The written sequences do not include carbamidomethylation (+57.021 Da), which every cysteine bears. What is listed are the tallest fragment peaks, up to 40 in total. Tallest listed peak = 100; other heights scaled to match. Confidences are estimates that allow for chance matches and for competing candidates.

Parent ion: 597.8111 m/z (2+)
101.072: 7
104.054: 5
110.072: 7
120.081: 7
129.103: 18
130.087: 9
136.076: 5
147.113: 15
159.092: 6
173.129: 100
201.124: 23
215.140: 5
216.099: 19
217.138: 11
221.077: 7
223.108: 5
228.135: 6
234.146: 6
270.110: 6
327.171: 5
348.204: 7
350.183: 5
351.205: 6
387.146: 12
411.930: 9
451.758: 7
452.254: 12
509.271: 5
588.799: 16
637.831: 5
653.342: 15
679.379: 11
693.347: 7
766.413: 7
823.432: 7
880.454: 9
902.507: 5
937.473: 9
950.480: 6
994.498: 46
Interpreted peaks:
ion	m/z
imm F	120.081
y1-H2O	129.103
y1-NH3	130.087
y1	147.113
a2	173.129
b2	201.124
internal LT	215.140
internal LGG	228.135
y3	351.205
y4	452.254
y7	679.379
y8	766.413
y9	823.432
y10	880.454
y11	937.473
y12	994.498
Peptide call: SLGGGGSGGLTGFK - confident, 99%
Mods: none; Share of listed intensity explained: 61%; Bonds covered: 9 of 13; Protein: Regulation of nuclear pre-mRNA domain-containing protein 2 (RPRD2, Q5VT52); Location: 1150-1163; Taxon: Homo sapiens; Observed mass: 1193.608 Da; Order not fixed by the main ion series: S1-L2, G8-L10, G12-F13

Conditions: This sample is of Homo sapiens origin. Sample conditions: material: colorectal tissue, microdissected cells (FFPE); clinical group: cancer. Fragmentation type: HCD.